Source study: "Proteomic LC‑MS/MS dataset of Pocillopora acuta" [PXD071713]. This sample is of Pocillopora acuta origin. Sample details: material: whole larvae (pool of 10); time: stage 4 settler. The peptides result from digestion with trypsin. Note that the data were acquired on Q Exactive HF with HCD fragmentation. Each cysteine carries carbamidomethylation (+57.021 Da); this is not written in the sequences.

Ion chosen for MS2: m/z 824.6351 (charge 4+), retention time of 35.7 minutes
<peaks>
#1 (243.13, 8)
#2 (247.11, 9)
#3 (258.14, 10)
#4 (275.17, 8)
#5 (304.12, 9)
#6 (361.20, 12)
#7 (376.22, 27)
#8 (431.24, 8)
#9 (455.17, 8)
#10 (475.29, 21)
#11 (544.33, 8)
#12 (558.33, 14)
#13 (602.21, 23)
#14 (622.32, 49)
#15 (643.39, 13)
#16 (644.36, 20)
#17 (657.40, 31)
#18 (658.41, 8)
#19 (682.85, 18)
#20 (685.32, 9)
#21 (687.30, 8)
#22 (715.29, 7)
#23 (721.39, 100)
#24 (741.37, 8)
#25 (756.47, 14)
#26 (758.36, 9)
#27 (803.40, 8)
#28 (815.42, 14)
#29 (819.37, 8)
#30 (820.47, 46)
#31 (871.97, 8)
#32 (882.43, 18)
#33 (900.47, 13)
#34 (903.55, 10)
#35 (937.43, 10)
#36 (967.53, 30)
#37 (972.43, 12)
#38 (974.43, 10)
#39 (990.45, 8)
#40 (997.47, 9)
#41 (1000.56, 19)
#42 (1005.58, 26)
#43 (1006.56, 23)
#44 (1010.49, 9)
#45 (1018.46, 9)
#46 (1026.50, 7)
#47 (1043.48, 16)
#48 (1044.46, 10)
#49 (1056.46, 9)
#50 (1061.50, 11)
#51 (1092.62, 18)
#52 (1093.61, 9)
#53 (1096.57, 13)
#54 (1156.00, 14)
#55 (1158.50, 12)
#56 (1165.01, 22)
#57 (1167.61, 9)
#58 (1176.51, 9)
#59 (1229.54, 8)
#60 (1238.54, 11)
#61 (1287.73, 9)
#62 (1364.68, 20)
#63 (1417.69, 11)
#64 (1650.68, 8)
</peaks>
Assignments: 275.17 (y2); 376.22 (y3); 475.29 (y4); 622.32 (y5); 721.39 (y6); 361.20 (y6^2); 820.47 (y7); 967.53 (y8); 1096.57 (y9); 1167.61 (y10); 1417.69 (y12); 1018.46 (y27^3); 243.13 (b2); 990.45 (b8); 1061.50 (b9); 1176.51 (b10); 1165.01 (b21^2); 1238.54 (b22^2); 258.14 (y2-NH3); 558.33 (y5-CH4SO); 657.40 (y6-CH4SO); 455.17 (b4-H2O); 602.21 (b5-H2O); 715.29 (b6-H2O); 972.43 (b8-H2O); 1043.48 (b9-H2O); 1044.46 (b9-NH3); 1158.50 (b10-H2O); 974.43 (b18-H2O^2); 1056.46 (b19-NH3^2); 1156.00 (b21-H2O^2); 1229.54 (b22-H2O^2); 247.11 (internal VM[Oxidation])
Sequences that fit:
* EIDDM[Oxidation]IKEADTDSDGKVSYAEFVVM[Oxidation]VTQK | 0.99
Modified residues: oxidation on M5 and oxidation on M25; Calculated mass: 3294.5160 Da; Error: -1.4 ppm; Explained intensity: 61%; Backbone bonds with an ion: 14 of 28; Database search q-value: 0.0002; Order not shown by the fragments: E1-I2, D3-E8, T11-V17, S18-Y19, Q28-K29